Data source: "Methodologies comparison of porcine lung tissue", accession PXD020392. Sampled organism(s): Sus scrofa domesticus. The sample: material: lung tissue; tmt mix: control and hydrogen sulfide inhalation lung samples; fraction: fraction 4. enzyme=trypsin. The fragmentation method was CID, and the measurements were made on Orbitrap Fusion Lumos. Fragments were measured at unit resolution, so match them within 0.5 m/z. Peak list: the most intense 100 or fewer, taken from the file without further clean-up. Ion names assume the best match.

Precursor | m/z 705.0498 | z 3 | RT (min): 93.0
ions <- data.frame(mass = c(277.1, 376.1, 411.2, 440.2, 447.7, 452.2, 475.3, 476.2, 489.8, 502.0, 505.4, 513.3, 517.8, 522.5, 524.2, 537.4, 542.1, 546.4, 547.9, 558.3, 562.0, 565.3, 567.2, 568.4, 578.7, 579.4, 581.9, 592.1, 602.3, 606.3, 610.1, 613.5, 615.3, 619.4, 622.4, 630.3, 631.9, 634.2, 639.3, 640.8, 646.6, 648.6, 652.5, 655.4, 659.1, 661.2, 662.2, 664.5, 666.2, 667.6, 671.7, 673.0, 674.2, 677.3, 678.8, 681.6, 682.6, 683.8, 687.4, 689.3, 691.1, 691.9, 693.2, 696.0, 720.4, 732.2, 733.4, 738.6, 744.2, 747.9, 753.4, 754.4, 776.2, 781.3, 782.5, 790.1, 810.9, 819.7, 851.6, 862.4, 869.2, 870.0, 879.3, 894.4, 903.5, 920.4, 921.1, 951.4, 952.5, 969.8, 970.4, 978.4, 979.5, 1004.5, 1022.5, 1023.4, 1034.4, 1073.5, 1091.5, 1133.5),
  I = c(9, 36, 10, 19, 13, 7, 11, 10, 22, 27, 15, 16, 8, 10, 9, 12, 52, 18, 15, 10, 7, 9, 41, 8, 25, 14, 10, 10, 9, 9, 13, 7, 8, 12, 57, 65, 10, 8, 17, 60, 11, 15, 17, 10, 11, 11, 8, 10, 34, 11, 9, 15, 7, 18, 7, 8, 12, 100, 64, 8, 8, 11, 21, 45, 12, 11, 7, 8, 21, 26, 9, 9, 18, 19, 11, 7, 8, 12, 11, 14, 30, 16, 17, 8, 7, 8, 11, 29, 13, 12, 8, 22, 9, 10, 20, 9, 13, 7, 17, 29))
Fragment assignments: y(3) at 411.2, y(4) at 524.2, y(6) at 781.3, y(7) at 894.4, y(8) at 951.4, y(9) at 1022.5, b(4) at 732.2, b(5) at 879.3, b(6) at 978.4, b(7) at 1091.5, b(8)++ at 581.9, b(14)++ at 920.4, b(15)++ at 970.4, y(5)-H2O at 634.2, b(7)-H2O at 1073.5, y(8) isotope at 952.5, b(6) isotope at 979.5, y(9) isotope at 1023.4
Sequences that fit: {"(+229.16)-EELMM(+15.99)VLAGLEQLHVR": "low, 55%", "(+229.16)-EELM(+15.99)MVLAGLEQLHVR": "very low, 30%"}
Measured neutral mass: 2112.128 Da